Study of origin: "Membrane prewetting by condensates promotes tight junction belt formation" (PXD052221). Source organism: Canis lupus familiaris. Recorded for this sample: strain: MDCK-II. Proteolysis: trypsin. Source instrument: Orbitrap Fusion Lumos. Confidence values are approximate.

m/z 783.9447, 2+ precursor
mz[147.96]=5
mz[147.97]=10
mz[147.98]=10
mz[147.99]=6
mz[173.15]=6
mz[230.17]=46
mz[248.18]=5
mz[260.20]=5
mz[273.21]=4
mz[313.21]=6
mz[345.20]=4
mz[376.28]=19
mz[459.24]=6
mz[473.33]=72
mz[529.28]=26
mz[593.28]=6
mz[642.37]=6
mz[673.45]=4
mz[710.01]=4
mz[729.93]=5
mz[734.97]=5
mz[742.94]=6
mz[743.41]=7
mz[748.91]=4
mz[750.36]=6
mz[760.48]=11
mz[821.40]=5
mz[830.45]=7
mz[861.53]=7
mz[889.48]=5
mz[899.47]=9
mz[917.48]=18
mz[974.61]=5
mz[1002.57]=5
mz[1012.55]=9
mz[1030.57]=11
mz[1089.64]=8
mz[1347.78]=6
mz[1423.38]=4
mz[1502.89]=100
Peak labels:
ion	m/z
y2	473.33
intact tag	230.17
b3-64	529.28
y1	376.28
b7-64	917.48
y5	760.48
b8-64	1030.57
y8	1089.64
b6-64	830.45
y6	861.53
b5-64	743.41
b4-64	642.37
b3	593.28
y7	974.61
y4	673.45
Suggested sequence: [+229.1629]-M[+15.9949]TDLTSSIPK[+229.1629]
Confidence: 0.99
Close rivals: none in contention
PTMs: a TMT 6/10/11-plex tag on the N-terminus, oxidation on M1 and a TMT 6/10/11-plex tag on K10; Chemical formula: C62[13C]8H121N13[15N]2O22S; Theoretical neutral mass: 1565.8740 Da; Mass error: +0.5 ppm; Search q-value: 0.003